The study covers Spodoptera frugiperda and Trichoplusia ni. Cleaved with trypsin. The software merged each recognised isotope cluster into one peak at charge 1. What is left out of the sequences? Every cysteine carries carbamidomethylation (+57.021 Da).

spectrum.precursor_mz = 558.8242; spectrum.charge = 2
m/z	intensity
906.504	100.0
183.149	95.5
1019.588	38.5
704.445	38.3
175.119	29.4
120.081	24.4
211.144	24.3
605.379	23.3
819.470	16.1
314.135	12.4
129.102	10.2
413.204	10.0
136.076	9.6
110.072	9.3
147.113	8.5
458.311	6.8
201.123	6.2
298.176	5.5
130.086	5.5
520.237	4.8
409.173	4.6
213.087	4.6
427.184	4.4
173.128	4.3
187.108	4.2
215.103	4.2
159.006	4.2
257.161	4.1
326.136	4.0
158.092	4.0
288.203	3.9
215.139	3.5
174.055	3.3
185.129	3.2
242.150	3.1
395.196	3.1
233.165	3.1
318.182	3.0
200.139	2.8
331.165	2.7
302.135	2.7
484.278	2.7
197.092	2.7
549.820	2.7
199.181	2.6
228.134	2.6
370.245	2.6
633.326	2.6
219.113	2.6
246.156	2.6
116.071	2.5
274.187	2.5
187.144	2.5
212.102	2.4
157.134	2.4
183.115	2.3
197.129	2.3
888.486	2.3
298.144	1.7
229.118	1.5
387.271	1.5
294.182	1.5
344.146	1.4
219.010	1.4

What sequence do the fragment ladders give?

The neutral mass calculated from the precursor m/z 558.8242 and charge 2+ is 1115.634 Da.

y series, reading in from the C-terminus, initial value water plus a proton (19.018):
y1 175.119: +156.101 = R
y2 274.187: +99.068 = V
y3 387.271: +113.084 = L/I
y4 458.311: +71.040 = A
y5 605.379: +147.068 = F
y6 704.445: +99.066 = V
y7 819.470: +115.025 = D
y8 906.504: +87.034 = S
y9 1019.588: +113.084 = L/I
The whole peptide (MH+) lies 97.05 above the last y ion, matching P

b-ion series, N-terminus onward, starting at 1.007 (a proton):
b2 211.144: +210.137 = a gap consistent with L/I + P
b3 298.176: +87.032 = S
b4 413.204: +115.028 = D

The matched sequence, PLSDVFALVR, has a theoretical mass of 1115.634 Da. Note that the steps do not separate L from I.

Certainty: 99%
Assignments: 906.50 -> y8, 183.15 -> a2, 1019.59 -> y9, 704.45 -> y6, 175.12 -> y1, 120.08 -> F immonium, 211.14 -> b2, 605.38 -> y5, 819.47 -> y7, 413.20 -> b4, 458.31 -> y4, 201.12 -> int(LS), 298.18 -> b3, 173.13 -> int(LS-CO), 187.11 -> int(DV-CO), 215.10 -> int(DV), 257.16 -> y2-NH3, 158.09 -> y1-NH3, 185.13 -> int(AL), 395.20 -> b4-H2O, 318.18 -> int(VFA), 302.14 -> int(SDV), 549.82 -> precursor-H2O++, 370.25 -> y3-NH3, 219.11 -> int(FA), 274.19 -> y2, 157.13 -> int(AL-CO), 183.12 -> int(LS-H2O), 888.49 -> y8-H2O, 387.27 -> y3